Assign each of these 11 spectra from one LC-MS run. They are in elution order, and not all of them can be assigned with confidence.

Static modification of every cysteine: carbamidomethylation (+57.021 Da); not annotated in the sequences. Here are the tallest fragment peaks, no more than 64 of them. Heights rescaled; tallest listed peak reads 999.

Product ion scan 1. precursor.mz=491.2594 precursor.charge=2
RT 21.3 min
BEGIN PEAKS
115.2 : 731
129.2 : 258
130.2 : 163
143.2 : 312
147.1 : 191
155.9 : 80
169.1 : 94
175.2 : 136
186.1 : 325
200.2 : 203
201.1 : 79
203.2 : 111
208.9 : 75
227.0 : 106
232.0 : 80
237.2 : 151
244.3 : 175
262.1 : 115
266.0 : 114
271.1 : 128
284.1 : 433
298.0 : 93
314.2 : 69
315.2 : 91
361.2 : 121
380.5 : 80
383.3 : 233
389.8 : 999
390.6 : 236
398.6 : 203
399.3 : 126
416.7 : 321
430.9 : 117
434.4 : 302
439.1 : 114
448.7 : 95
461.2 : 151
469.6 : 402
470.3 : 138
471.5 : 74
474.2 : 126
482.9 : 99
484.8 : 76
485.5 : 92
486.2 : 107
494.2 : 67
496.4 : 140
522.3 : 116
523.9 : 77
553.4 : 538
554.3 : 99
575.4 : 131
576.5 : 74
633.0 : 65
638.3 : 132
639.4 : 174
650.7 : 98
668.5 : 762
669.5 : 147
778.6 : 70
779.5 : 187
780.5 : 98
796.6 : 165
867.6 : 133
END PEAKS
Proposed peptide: unidentified

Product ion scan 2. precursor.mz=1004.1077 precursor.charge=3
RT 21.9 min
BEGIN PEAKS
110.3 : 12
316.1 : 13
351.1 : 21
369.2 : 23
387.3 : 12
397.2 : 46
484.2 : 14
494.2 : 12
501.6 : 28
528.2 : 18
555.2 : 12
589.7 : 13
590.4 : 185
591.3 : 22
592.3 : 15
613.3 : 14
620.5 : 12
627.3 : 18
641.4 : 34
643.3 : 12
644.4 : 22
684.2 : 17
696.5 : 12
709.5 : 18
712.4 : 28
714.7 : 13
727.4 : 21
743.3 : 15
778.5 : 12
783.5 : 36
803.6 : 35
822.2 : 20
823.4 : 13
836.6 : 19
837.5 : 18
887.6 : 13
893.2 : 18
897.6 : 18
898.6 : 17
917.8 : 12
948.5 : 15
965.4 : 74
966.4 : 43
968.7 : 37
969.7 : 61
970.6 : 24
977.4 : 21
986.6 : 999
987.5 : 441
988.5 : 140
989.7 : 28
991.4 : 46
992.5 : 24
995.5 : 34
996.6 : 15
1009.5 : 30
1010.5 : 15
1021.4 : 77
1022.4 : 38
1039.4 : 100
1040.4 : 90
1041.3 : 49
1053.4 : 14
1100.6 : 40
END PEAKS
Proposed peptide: no peptide assigned

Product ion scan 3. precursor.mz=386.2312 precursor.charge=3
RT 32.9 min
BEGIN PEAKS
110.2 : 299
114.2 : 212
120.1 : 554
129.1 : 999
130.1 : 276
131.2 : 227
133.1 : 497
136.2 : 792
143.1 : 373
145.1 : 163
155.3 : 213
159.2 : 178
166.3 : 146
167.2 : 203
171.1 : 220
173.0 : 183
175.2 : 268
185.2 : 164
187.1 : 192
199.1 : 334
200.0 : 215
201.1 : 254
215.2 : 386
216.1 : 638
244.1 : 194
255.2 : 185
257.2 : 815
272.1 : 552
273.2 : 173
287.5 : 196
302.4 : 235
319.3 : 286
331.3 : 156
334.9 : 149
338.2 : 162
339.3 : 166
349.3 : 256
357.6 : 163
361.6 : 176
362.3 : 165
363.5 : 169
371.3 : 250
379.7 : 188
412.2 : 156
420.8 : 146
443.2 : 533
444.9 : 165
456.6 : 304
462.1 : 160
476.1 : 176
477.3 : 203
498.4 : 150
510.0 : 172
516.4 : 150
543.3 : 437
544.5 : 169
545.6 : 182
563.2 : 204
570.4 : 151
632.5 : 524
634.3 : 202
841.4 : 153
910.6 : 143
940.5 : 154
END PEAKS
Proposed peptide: no peptide assigned

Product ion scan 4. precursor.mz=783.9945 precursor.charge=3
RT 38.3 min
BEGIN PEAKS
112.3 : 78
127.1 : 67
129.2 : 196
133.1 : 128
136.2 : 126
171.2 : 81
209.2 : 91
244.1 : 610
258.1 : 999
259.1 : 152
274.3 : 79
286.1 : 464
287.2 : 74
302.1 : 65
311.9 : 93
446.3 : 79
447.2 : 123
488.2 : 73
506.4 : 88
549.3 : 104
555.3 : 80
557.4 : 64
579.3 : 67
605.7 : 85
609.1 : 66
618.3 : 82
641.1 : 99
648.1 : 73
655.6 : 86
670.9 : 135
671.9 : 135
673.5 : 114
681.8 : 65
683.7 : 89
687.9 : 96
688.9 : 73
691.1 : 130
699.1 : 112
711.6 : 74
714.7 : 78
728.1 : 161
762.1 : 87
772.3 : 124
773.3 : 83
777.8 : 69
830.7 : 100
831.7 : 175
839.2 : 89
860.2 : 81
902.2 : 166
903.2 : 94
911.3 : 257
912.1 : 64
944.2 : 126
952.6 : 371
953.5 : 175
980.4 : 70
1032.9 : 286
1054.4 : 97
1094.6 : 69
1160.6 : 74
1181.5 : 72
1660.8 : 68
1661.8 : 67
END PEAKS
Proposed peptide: unknown

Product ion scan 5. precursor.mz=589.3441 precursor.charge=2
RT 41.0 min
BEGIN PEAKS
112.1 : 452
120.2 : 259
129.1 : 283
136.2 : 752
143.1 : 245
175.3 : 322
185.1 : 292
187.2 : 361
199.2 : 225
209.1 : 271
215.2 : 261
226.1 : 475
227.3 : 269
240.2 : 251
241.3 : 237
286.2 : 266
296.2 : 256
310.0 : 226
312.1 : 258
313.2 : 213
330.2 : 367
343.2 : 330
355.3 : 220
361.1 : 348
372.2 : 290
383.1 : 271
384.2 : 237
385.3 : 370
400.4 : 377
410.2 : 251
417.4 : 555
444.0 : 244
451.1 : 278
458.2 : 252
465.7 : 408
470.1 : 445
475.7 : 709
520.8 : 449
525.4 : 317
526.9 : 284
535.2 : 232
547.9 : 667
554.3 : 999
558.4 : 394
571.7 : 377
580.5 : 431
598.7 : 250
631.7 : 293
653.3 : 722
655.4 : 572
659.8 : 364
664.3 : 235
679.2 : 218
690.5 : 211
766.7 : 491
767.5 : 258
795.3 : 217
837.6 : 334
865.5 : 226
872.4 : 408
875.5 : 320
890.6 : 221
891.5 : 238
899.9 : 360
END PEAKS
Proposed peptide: AGVLALVHGAGGR [0.95]
Fragment ions:
BEGIN PEAKS
112.1 : 452 "unknown"
120.2 : 259 "unknown"
129.1 : 283 "b2"
136.2 : 752 "unknown"
143.1 : 245 "unknown"
175.3 : 322 "y1"
185.1 : 292 "unknown"
187.2 : 361 "unknown"
199.2 : 225 "unknown"
209.1 : 271 "unknown"
215.2 : 261 "unknown"
226.1 : 475 "unknown"
227.3 : 269 "unknown"
240.2 : 251 "unknown"
241.3 : 237 "unknown"
286.2 : 266 "unknown"
296.2 : 256 "unknown"
310.0 : 226 "unknown"
312.1 : 258 "unknown"
313.2 : 213 "unknown"
330.2 : 367 "unknown"
343.2 : 330 "unknown"
355.3 : 220 "unknown"
361.1 : 348 "unknown"
372.2 : 290 "unknown"
383.1 : 271 "unknown"
384.2 : 237 "unknown"
385.3 : 370 "unknown"
400.4 : 377 "unknown"
410.2 : 251 "unknown"
417.4 : 555 "y5"
444.0 : 244 "unknown"
451.1 : 278 "unknown"
458.2 : 252 "unknown"
465.7 : 408 "unknown"
470.1 : 445 "unknown"
475.7 : 709 "unknown"
520.8 : 449 "unknown"
525.4 : 317 "b6 or y11²⁺"
526.9 : 284 "unknown"
535.2 : 232 "unknown"
547.9 : 667 "unknown"
554.3 : 999 "y6"
558.4 : 394 "unknown"
571.7 : 377 "unknown"
580.5 : 431 "parent-H2O²⁺"
598.7 : 250 "unknown"
631.7 : 293 "unknown"
653.3 : 722 "y7"
655.4 : 572 "unknown"
659.8 : 364 "unknown"
664.3 : 235 "unknown"
679.2 : 218 "unknown"
690.5 : 211 "unknown"
766.7 : 491 "y8"
767.5 : 258 "unknown"
795.3 : 217 "unknown"
837.6 : 334 "y9"
865.5 : 226 "unknown"
872.4 : 408 "unknown"
875.5 : 320 "unknown"
890.6 : 221 "unknown"
891.5 : 238 "unknown"
899.9 : 360 "unknown"
END PEAKS

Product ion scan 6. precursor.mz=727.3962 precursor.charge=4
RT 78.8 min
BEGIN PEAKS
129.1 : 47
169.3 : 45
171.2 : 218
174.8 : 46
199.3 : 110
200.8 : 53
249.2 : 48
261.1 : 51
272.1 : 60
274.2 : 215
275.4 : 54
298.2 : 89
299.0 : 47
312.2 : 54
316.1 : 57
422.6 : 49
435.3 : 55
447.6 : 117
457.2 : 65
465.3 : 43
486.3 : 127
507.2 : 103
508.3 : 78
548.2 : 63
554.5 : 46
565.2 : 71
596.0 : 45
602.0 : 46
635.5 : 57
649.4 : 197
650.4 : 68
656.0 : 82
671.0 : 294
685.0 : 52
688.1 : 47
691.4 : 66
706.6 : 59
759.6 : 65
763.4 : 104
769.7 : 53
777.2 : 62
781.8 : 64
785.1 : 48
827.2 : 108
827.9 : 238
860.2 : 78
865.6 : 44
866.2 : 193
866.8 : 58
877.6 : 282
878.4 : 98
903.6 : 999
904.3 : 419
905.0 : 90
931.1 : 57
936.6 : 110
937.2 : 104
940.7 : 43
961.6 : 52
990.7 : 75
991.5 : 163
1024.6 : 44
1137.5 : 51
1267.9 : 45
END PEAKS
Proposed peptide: VVLDEEADRIEVVVPDDQLSLAIGRR [0.90]
Fragment ions:
BEGIN PEAKS
129.1 : 47 "unknown"
169.3 : 45 "unknown"
171.2 : 218 "a2"
174.8 : 46 "unknown"
199.3 : 110 "b2"
200.8 : 53 "unknown"
249.2 : 48 "unknown"
261.1 : 51 "unknown"
272.1 : 60 "unknown"
274.2 : 215 "unknown"
275.4 : 54 "unknown"
298.2 : 89 "unknown"
299.0 : 47 "unknown"
312.2 : 54 "b3"
316.1 : 57 "unknown"
422.6 : 49 "unknown"
435.3 : 55 "unknown"
447.6 : 117 "unknown"
457.2 : 65 "unknown"
465.3 : 43 "unknown"
486.3 : 127 "unknown"
507.2 : 103 "y9²⁺"
508.3 : 78 "unknown"
548.2 : 63 "unknown"
554.5 : 46 "unknown"
565.2 : 71 "unknown"
596.0 : 45 "unknown"
602.0 : 46 "unknown"
635.5 : 57 "b11²⁺"
649.4 : 197 "unknown"
650.4 : 68 "unknown"
656.0 : 82 "unknown"
671.0 : 294 "y12²⁺"
685.0 : 52 "unknown"
688.1 : 47 "unknown"
691.4 : 66 "unknown"
706.6 : 59 "unknown"
759.6 : 65 "unknown"
763.4 : 104 "unknown"
769.7 : 53 "unknown"
777.2 : 62 "unknown"
781.8 : 64 "unknown"
785.1 : 48 "unknown"
827.2 : 108 "unknown"
827.9 : 238 "unknown"
860.2 : 78 "unknown"
865.6 : 44 "unknown"
866.2 : 193 "y23³⁺"
866.8 : 58 "unknown"
877.6 : 282 "unknown"
878.4 : 98 "unknown"
903.6 : 999 "y24³⁺"
904.3 : 419 "unknown"
905.0 : 90 "unknown"
931.1 : 57 "unknown"
936.6 : 110 "y25³⁺"
937.2 : 104 "unknown"
940.7 : 43 "y17²⁺"
961.6 : 52 "unknown"
990.7 : 75 "unknown"
991.5 : 163 "unknown"
1024.6 : 44 "unknown"
1137.5 : 51 "unknown"
1267.9 : 45 "unknown"
END PEAKS

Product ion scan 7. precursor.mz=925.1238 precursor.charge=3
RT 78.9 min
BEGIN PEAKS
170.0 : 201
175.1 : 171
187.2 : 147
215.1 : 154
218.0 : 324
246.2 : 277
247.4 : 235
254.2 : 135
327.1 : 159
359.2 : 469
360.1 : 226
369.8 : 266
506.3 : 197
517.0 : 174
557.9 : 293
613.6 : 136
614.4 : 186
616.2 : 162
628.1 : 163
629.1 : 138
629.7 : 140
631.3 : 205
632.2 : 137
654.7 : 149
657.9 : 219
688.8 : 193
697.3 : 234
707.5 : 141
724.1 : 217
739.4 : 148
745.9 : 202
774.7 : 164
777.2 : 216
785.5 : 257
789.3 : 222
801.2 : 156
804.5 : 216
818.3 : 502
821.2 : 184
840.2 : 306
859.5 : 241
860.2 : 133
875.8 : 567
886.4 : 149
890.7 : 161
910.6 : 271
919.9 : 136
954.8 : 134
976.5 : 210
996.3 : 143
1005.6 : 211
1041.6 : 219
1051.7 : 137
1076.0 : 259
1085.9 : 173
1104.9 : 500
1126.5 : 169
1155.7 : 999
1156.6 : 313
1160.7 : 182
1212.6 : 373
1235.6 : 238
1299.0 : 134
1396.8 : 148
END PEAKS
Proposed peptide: unknown

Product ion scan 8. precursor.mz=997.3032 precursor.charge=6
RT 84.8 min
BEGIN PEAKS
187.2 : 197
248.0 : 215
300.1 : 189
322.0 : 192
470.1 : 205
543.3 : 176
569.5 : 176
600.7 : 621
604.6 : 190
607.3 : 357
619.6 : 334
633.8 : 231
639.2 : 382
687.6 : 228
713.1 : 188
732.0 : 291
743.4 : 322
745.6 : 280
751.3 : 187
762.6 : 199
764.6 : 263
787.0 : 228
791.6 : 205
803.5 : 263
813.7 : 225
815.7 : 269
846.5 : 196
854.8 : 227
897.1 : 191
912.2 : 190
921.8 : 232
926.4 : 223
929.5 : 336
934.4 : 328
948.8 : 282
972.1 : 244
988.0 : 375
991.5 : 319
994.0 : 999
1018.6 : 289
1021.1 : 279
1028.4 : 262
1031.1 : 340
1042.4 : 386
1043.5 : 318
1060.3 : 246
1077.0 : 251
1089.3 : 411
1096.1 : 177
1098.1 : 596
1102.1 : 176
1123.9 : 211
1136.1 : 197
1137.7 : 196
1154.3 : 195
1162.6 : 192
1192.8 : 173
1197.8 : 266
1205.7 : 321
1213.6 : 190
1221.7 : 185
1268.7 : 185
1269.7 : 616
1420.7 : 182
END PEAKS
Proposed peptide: unknown

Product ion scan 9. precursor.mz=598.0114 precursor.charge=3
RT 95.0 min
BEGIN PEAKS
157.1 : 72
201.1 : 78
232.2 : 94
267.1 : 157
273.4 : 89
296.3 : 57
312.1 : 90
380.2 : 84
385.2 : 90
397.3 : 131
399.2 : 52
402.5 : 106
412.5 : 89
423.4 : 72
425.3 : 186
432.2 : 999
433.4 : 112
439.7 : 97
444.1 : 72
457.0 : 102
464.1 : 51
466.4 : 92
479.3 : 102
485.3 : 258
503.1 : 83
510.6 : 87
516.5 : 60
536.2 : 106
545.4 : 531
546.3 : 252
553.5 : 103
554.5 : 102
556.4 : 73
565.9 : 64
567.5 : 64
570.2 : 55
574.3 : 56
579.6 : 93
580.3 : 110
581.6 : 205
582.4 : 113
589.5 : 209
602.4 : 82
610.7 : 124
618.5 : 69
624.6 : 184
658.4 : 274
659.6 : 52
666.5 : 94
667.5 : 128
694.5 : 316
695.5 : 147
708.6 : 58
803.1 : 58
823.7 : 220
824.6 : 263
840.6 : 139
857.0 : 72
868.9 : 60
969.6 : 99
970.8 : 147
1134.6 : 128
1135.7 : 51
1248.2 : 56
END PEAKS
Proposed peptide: RIEPGGNVPTLGGKGLAR [0.25]; none of these [0.75]
Fragment ions:
BEGIN PEAKS
157.1 : 72 "y1-H2O"
201.1 : 78 "unknown"
232.2 : 94 "unknown"
267.1 : 157 "unknown"
273.4 : 89 "unknown"
296.3 : 57 "unknown"
312.1 : 90 "unknown"
380.2 : 84 "unknown"
385.2 : 90 "unknown"
397.3 : 131 "unknown"
399.2 : 52 "unknown"
402.5 : 106 "unknown"
412.5 : 89 "b8²⁺"
423.4 : 72 "unknown"
425.3 : 186 "unknown"
432.2 : 999 "unknown"
433.4 : 112 "unknown"
439.7 : 97 "unknown"
444.1 : 72 "unknown"
457.0 : 102 "unknown"
464.1 : 51 "unknown"
466.4 : 92 "unknown"
479.3 : 102 "b4-NH3"
485.3 : 258 "y10²⁺"
503.1 : 83 "unknown"
510.6 : 87 "unknown"
516.5 : 60 "unknown"
536.2 : 106 "unknown"
545.4 : 531 "unknown"
546.3 : 252 "unknown"
553.5 : 103 "b5"
554.5 : 102 "unknown"
556.4 : 73 "unknown"
565.9 : 64 "unknown"
567.5 : 64 "unknown"
570.2 : 55 "unknown"
574.3 : 56 "unknown"
579.6 : 93 "unknown"
580.3 : 110 "unknown"
581.6 : 205 "unknown"
582.4 : 113 "unknown"
589.5 : 209 "unknown"
602.4 : 82 "unknown"
610.7 : 124 "unknown"
618.5 : 69 "unknown"
624.6 : 184 "unknown"
658.4 : 274 "y7"
659.6 : 52 "y7 13C"
666.5 : 94 "unknown"
667.5 : 128 "unknown"
694.5 : 316 "unknown"
695.5 : 147 "unknown"
708.6 : 58 "b15-H2O²⁺"
803.1 : 58 "unknown"
823.7 : 220 "b8"
824.6 : 263 "unknown"
840.6 : 139 "unknown"
857.0 : 72 "unknown"
868.9 : 60 "unknown"
969.6 : 99 "y10"
970.8 : 147 "unknown"
1134.6 : 128 "b11"
1135.7 : 51 "b11 13C"
1248.2 : 56 "unknown"
END PEAKS

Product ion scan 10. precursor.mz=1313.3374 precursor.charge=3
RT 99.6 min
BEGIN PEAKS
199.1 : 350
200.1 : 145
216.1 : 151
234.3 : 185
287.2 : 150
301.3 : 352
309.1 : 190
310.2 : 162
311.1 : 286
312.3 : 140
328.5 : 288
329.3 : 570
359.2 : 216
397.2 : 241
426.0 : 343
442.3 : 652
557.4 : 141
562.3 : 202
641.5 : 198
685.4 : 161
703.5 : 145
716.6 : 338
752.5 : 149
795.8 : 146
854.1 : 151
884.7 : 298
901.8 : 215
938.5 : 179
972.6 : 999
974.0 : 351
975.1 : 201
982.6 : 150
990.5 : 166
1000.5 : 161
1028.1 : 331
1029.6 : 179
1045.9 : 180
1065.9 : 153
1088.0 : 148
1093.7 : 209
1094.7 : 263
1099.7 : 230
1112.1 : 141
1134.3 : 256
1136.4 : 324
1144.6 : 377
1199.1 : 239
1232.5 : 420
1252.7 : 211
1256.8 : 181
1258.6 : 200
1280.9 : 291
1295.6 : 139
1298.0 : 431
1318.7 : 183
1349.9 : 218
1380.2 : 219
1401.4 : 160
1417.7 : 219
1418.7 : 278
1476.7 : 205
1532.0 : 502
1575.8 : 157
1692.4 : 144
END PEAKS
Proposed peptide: no peptide assigned

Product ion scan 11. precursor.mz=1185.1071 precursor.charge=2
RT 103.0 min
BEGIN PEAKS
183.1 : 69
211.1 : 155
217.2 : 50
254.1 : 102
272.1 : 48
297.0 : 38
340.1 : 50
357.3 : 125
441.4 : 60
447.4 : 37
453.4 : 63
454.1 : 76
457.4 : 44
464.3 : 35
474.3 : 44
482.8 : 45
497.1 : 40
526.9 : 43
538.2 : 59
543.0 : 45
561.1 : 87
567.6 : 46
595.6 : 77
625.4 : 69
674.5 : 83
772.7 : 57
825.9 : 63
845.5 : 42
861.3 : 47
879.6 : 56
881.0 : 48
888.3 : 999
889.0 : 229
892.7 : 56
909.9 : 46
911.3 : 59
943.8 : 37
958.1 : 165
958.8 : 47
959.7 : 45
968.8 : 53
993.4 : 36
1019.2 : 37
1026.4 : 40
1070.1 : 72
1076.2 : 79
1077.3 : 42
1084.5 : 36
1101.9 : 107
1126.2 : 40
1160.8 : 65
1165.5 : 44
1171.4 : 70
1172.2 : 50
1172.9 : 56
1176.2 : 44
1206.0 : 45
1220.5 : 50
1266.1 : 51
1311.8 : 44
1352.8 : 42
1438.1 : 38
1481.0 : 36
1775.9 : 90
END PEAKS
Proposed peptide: LTGLPLPPEVDFETADLSPMAR [0.90]
Fragment ions:
BEGIN PEAKS
183.1 : 69 "unknown"
211.1 : 155 "unknown"
217.2 : 50 "unknown"
254.1 : 102 "b3-H2O"
272.1 : 48 "b3"
297.0 : 38 "unknown"
340.1 : 50 "unknown"
357.3 : 125 "a4"
441.4 : 60 "unknown"
447.4 : 37 "unknown"
453.4 : 63 "unknown"
454.1 : 76 "unknown"
457.4 : 44 "y4-NH3"
464.3 : 35 "b5-H2O"
474.3 : 44 "y4"
482.8 : 45 "unknown"
497.1 : 40 "unknown"
526.9 : 43 "unknown"
538.2 : 59 "unknown"
543.0 : 45 "unknown"
561.1 : 87 "y5"
567.6 : 46 "a6"
595.6 : 77 "b6"
625.4 : 69 "unknown"
674.5 : 83 "y6 or b7-H2O"
772.7 : 57 "unknown"
825.9 : 63 "unknown"
845.5 : 42 "unknown"
861.3 : 47 "unknown"
879.6 : 56 "unknown"
881.0 : 48 "unknown"
888.3 : 999 "y16²⁺"
889.0 : 229 "unknown"
892.7 : 56 "unknown"
909.9 : 46 "unknown"
911.3 : 59 "unknown"
943.8 : 37 "unknown"
958.1 : 165 "unknown"
958.8 : 47 "unknown"
959.7 : 45 "unknown"
968.8 : 53 "unknown"
993.4 : 36 "unknown"
1019.2 : 37 "unknown"
1026.4 : 40 "unknown"
1070.1 : 72 "unknown"
1076.2 : 79 "unknown"
1077.3 : 42 "unknown"
1084.5 : 36 "unknown"
1101.9 : 107 "unknown"
1126.2 : 40 "unknown"
1160.8 : 65 "unknown"
1165.5 : 44 "unknown"
1171.4 : 70 "unknown"
1172.2 : 50 "unknown"
1172.9 : 56 "unknown"
1176.2 : 44 "unknown"
1206.0 : 45 "unknown"
1220.5 : 50 "unknown"
1266.1 : 51 "unknown"
1311.8 : 44 "unknown"
1352.8 : 42 "y12"
1438.1 : 38 "unknown"
1481.0 : 36 "unknown"
1775.9 : 90 "unknown"
END PEAKS

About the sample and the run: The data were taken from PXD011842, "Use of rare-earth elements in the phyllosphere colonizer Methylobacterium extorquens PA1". Organism: Methylorubrum extorquens PA1. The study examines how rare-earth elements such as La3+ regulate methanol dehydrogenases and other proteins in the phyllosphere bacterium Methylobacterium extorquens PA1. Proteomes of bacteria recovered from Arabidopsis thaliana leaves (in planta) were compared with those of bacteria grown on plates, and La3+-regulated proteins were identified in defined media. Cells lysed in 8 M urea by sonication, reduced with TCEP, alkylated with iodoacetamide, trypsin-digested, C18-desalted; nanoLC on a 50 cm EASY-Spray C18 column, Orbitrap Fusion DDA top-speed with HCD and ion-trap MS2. Sample details: strain: PA1; material: bacterial cells. Protease used: trypsin. Peptides were fragmented with HCD and the spectra were recorded on Orbitrap Fusion. The fragment scans are low resolution (about ±0.5 m/z).